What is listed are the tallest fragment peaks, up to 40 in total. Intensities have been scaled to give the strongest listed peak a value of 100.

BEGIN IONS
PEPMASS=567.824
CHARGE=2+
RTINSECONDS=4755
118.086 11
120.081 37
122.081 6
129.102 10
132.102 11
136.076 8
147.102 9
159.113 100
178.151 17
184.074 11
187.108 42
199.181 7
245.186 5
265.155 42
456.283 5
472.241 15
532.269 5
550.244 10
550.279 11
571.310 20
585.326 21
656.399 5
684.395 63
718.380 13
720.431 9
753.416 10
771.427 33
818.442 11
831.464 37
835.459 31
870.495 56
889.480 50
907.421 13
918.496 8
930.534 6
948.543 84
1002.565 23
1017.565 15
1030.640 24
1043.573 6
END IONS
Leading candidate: SVLDDKLVFV [very high]
Bond coverage: 6 of 9; Protein match: Anoctamin-6 (ANO6, Q4KMQ2); Protein positions: 115-124; Neutral mass: 1133.633 Da; Residues the ladder does not order: S1-V2, D5-L7
Fragment matches:
y_1 118.086
y_2 265.155
y_6 720.431
y_7 835.459
y_8 948.543
b_2 187.108
b_7 771.427
b_8 870.495
b_9 1017.565
y_8-H2O 930.534
b_7-H2O 753.416
a_2 159.113
int(DKLV) 456.283
int(LDDK) 472.241
immonium F 120.081

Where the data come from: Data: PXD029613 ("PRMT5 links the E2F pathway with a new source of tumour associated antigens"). organism=Homo sapiens. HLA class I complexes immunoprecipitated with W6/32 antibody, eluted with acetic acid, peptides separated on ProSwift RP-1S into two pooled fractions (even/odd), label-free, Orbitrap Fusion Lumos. Experimental condition: strain: HCT116; material: colon cancer cells. Protease digestion: not performed. Mass spectrometer: Orbitrap Fusion Lumos.